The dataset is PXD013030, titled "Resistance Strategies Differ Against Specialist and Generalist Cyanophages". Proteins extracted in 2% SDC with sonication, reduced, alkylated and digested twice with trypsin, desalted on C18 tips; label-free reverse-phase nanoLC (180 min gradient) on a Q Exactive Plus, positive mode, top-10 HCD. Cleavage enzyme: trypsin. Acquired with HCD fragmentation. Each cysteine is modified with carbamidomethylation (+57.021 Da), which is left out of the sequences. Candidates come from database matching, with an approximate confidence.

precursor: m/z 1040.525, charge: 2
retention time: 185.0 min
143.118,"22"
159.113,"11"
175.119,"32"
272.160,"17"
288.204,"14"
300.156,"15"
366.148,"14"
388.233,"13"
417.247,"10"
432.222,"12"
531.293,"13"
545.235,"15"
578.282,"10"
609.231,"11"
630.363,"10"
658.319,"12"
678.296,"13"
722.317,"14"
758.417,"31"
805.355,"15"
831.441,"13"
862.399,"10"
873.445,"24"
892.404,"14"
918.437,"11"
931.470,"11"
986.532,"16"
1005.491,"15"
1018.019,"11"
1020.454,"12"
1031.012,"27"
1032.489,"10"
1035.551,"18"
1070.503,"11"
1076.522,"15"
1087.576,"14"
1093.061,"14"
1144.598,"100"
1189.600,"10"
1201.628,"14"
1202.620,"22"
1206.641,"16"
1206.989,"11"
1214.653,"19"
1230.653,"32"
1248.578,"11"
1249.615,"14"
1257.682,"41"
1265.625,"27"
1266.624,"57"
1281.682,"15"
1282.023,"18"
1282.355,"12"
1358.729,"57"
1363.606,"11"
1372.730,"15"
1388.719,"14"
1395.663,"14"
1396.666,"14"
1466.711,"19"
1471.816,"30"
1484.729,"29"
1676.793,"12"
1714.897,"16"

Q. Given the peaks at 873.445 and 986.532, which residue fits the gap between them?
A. The spacing comes out at 113.087. That corresponds to leucine or isoleucine (L/I), residue mass 113.084.

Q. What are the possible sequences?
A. FAM[+15.9949]N[+0.9840]GALTIGTLDGANVEIR (0.95)

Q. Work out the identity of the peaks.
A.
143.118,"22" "none"
159.113,"11" "none"
175.119,"32" "y1"
272.160,"17" "int(TIG)"
288.204,"14" "y2"
300.156,"15" "none"
366.148,"14" "b3"
388.233,"13" "none"
417.247,"10" "y3"
432.222,"12" "none"
531.293,"13" "none"
545.235,"15" "b6-64"
578.282,"10" "none"
609.231,"11" "b6"
630.363,"10" "y5"
658.319,"12" "b7-64"
678.296,"13" "none"
722.317,"14" "b7"
758.417,"31" "y7"
805.355,"15" "b8-18"
831.441,"13" "none"
862.399,"10" "none"
873.445,"24" "y8"
892.404,"14" "none"
918.437,"11" "b9-18"
931.470,"11" "y18^2"
986.532,"16" "y9"
1005.491,"15" "none"
1018.019,"11" "none"
1020.454,"12" "none"
1031.012,"27" "none"
1032.489,"10" "none"
1035.551,"18" "none"
1070.503,"11" "none"
1076.522,"15" "none"
1087.576,"14" "y10"
1093.061,"14" "none"
1144.598,"100" "y11"
1189.600,"10" "b12-18"
1201.628,"14" "none"
1202.620,"22" "none"
1206.641,"16" "none"
1206.989,"11" "none"
1214.653,"19" "none"
1230.653,"32" "none"
1248.578,"11" "none"
1249.615,"14" "none"
1257.682,"41" "y12"
1265.625,"27" "none"
1266.624,"57" "none"
1281.682,"15" "none"
1282.023,"18" "none"
1282.355,"12" "none"
1358.729,"57" "y13"
1363.606,"11" "none"
1372.730,"15" "none"
1388.719,"14" "none"
1395.663,"14" "none"
1396.666,"14" "none"
1466.711,"19" "none"
1471.816,"30" "y14"
1484.729,"29" "none"
1676.793,"12" "none"
1714.897,"16" "y17"